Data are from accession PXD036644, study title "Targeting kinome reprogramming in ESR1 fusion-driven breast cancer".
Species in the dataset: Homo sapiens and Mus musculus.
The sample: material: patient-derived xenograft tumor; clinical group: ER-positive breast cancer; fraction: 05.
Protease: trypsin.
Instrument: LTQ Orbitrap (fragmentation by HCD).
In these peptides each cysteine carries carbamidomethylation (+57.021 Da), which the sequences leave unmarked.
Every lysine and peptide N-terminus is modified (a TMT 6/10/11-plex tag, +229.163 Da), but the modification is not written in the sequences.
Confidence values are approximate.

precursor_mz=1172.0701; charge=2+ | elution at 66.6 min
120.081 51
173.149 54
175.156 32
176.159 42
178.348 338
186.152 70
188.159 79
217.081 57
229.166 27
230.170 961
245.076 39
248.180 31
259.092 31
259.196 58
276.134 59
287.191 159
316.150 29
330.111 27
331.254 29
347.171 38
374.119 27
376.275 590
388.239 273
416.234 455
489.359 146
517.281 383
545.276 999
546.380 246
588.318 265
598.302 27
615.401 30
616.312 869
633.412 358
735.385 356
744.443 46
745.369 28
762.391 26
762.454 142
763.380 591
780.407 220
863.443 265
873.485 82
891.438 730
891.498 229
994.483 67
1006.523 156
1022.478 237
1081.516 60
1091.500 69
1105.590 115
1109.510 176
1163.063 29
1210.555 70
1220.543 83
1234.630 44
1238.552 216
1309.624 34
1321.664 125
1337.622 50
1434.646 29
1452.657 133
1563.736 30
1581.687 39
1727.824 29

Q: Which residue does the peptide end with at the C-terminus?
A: K, that is, lysine.

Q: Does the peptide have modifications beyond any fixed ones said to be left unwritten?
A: No, none.

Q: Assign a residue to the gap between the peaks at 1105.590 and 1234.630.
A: A difference of 129.040 is observed; it matches glutamate (E), residue mass 129.043.

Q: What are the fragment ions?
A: 376.28 -> y1+ +K, 489.36 -> y2+ +L, 546.38 -> y3+ +G, 633.41 -> y4+ +S, 762.45 -> y5+ +E, 891.50 -> y6+ +E, 1006.52 -> y7+ +D, 1105.59 -> y8+ +V, 1234.63 -> y9+ +E, 1321.66 -> y10+ +S, 1727.82 -> y13+ +FQM, 287.19 -> b1+ +G, 416.23 -> b2+ +E, 545.28 -> b3+ +E, 616.31 -> b4+ +A, 763.38 -> b5+ +F, 891.44 -> b6+ +Q, 1022.48 -> b7+ +M, 1109.51 -> b8+ +S, 1238.55 -> b9+ +E, 1337.62 -> b10+ +V, 1452.66 -> b11+ +D, 1581.69 -> b12+ +E, 615.40 -> y4-H2O+, 744.44 -> y5-H2O+, 873.49 -> y6-H2O+, 1563.74 -> y12-NH3+, 598.30 -> b4-H2O+, 745.37 -> b5-H2O+, 1091.50 -> b8-H2O+, 1220.54 -> b9-H2O+, 1434.65 -> b11-H2O+, 259.20 -> a1+, 388.24 -> a2+, 517.28 -> a3+, 588.32 -> a4+, 735.39 -> a5+, 863.44 -> a6+, 994.48 -> a7+, 1081.52 -> a8+, 1210.56 -> a9+, 1309.62 -> a10+, 1163.06 -> precursor-H2O++, 217.08 -> int(SE), 245.08 -> int(DE), 259.09 -> int(EE), 276.13 -> int(FQ), 316.15 -> int(SEV), 347.17 -> int(AFQ), 374.12 -> int(DEE), 120.08 -> imm F, 230.17 -> intact tag

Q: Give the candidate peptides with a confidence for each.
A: GEEAFQMSEVDEESGLK
Confidence: high

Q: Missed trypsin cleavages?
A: None.

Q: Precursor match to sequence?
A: -4.1 ppm, based on a calculated m/z of 1172.0750.